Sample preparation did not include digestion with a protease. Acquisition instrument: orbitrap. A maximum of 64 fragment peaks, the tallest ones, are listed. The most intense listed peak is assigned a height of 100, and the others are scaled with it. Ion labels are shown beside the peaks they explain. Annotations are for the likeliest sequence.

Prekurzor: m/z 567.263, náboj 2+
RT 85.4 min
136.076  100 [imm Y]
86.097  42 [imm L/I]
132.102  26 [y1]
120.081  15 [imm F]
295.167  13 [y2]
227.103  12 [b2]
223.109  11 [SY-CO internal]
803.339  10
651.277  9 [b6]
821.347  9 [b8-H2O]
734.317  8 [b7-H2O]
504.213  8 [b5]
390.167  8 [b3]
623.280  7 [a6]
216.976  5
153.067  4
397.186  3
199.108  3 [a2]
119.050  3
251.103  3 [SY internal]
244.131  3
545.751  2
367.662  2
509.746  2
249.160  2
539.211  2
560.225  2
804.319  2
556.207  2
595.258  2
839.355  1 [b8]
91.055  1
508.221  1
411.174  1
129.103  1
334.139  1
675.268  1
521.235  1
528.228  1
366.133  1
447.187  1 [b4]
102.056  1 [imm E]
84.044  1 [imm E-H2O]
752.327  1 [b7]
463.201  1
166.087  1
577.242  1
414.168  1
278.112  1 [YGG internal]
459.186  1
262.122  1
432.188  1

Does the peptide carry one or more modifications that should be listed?
Modifications to report: none.

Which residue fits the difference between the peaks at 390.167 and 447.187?
Taking the difference yields 57.020, in agreement with glycine (G), residue mass 57.021.

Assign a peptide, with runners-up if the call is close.
PEYGGFTSYI
Confidence: very high
Also possible: n/a

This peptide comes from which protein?
Prolyl 3-hydroxylase OGFOD1 (OGFOD1, Q8N543), residues 473 to 482.

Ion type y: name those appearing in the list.
y1 and y2.

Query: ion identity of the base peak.
For m/z 136.076, the assignment is imm Y: the immonium ion of tyrosine.

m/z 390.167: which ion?
The ion at m/z 390.167 is b3, corresponding to the first 3 residues (PEY), charge 1+.